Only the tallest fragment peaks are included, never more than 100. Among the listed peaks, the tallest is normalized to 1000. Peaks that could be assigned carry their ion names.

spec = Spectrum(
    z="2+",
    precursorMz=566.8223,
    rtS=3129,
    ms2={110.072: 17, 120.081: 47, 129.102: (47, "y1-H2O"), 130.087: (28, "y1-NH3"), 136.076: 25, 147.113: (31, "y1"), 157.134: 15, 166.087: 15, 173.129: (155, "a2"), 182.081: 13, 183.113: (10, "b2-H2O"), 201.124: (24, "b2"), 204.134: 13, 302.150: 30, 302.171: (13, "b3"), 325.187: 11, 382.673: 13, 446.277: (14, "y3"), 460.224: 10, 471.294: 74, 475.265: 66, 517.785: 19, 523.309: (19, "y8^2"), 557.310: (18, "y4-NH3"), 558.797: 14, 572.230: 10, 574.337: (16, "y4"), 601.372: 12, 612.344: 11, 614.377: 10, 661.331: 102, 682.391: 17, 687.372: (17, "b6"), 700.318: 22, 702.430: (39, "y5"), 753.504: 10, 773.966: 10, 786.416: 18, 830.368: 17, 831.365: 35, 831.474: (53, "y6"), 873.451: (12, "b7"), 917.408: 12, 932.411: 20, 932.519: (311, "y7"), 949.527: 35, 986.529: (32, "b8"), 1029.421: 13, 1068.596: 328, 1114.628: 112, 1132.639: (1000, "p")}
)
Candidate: SLTEKQWLK (confidence 99%)
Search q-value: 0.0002 | Source protein: SWI/SNF-related matrix-associated actin-dependent regulator of chromatin subfamily A member 4 (SMARCA4, P51532) | Neutral mass: 1131.630 Da | Residues the ladder does not order: none

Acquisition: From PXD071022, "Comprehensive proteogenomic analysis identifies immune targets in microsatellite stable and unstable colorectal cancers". Species of origin: Homo sapiens. The sample: material: primary tumor tissue (colon); clinical group: colorectal adenocarcinoma; extract: HLA class I peptides (W6/32 immunoprecipitation). The analysis was done without digesting the sample with a protease. Instrument | Orbitrap Ascend.